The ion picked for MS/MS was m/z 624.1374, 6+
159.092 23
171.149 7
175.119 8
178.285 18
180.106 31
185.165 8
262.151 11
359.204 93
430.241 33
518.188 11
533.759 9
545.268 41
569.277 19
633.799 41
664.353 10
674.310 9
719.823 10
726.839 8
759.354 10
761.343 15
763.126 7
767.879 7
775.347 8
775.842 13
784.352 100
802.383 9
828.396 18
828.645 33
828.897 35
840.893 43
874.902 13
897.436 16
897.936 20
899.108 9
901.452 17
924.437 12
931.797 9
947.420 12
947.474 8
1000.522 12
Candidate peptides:
1. QRLEHLC(+57.02)EAEWDLLVVDEAHHLVWSEDAPSR [secure, 99%]
PTMs: carbamidomethylation on C7
Formula: C164H247N47O52S
Calculated monoisotopic mass: 3738.7849 Da
Bond coverage: 18 of 30
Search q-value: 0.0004
Source protein: RNA polymerase-associated protein RapA (rapA, P60241)
Position in protein: 264-294
Organism: Escherichia coli
Neutral mass: 3738.781 Da
Order taken from the database: Q1-H5, L6-E8, D17-V23
Ion assignments:
159.092,imm W
175.119,y1
180.106,y3++
262.151,y2
359.204,y3
430.241,y4
518.188,WSED internal
533.759,b8++
545.268,y5
569.277,b9++
633.799,b10++
664.353,b5
674.310,y6
726.839,b11++
761.343,y7
775.347,b12-H2O++
775.842,b12-NH3++
784.352,b12++
840.893,b13++
874.902,y15++
897.436,b14++
897.936,b14++ M+1
924.437,y16++
931.797,b23+++
947.420,y8

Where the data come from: This one is from Escherichia coli. The sample: run type: fraction series; strain: K12; material: affinity pull-down eluate from cell lysate; genotype: SPA-tagged nusG; treatment: anti-FLAG pull-down, bait NusG; extract: sulfo-SDA crosslinked tryptic peptides, peptide size exclusion fraction; fraction: SEC fraction 06. The digest was prepared with trypsin. Instrument | Orbitrap Fusion Lumos.